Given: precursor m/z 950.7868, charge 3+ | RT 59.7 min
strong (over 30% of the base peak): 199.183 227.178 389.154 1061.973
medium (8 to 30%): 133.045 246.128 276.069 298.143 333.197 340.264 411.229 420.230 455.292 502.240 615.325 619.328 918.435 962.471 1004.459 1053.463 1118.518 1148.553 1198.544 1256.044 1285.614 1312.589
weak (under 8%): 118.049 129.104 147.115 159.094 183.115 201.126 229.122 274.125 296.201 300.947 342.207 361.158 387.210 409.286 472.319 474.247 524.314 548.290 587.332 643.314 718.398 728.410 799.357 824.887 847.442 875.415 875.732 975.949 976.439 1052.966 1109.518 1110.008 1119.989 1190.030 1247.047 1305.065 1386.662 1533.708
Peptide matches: {"LILDC(+57.02)LN(+0.98)GDSTNFTHWDEVAQSWK": 0.98}
Modifications: carbamidomethylation on C5 and deamidation on N7 | Chemical formula: C126H184N32O42S | Precursor error: +14.7 ppm | Backbone bonds with an ion: 19 of 23 | Neutral mass: 2849.339 Da
Assigned peaks:
y1-H2O: 129.104
imm. C(cam): 133.045
y1: 147.115
imm. W: 159.094
a2: 199.183
internal LD-CO: 201.126
b2: 227.178
internal LD: 229.122
internal C(+57.02)L: 274.125
internal DC(+57.02): 276.069
y2: 333.197
b3: 340.264
internal ILD: 342.207
internal LDC(+57.02): 389.154
y3: 420.230
b4: 455.292
internal ILDC(+57.02): 502.240
y4: 548.290
a5: 587.332
b5: 615.325
y5: 619.328
y10++: 643.314
y6: 718.398
b6: 728.410
y7: 847.442
y15++: 918.435
y8: 962.471
y16++: 975.949
y17++: 1004.459
y18-H2O++: 1052.966
y18-NH3++: 1053.463
y18++: 1061.973
y19-H2O++: 1109.518
y19-NH3++: 1110.008
y19++: 1118.518
y9: 1148.553
y21-H2O++: 1247.047
y21++: 1256.044
y10: 1285.614
y22++: 1312.589
y11: 1386.662

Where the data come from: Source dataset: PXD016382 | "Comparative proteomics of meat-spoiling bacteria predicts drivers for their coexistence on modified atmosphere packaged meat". Recorded for this sample: material: bacterial cells; medium: meat simulation medium; time: exponential growth phase. The proteins were cleaved with trypsin. Tandem mass spectra were obtained on Q Exactive HF-X by means of HCD fragmentation.